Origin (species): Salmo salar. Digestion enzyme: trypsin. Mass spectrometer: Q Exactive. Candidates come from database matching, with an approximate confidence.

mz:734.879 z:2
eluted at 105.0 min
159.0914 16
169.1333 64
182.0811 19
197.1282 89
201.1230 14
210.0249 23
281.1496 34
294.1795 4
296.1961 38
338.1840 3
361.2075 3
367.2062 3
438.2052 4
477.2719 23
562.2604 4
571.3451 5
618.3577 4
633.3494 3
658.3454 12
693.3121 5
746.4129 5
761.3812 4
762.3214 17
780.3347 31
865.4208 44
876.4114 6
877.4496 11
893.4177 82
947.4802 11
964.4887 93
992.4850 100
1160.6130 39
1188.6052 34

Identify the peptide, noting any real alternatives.
RFEEMSIVPVVY [99%]

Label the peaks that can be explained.
992.49 -> b(8) | 964.49 -> a(8) | 197.13 -> internal VP | 893.42 -> b(7) | 169.13 -> internal VP-28 | 865.42 -> a(7) | 1160.61 -> a(10) | 296.20 -> internal VPV | 1188.61 -> b(10) | 281.15 -> y(2) | 780.33 -> b(6) | 477.27 -> y(4) | 182.08 -> y(1) | 762.32 -> b(6)-18 | 201.12 -> internal SI | 438.21 -> b(7)-18^2+ | 562.26 -> b(4)

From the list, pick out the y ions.
y1, y2 and y4.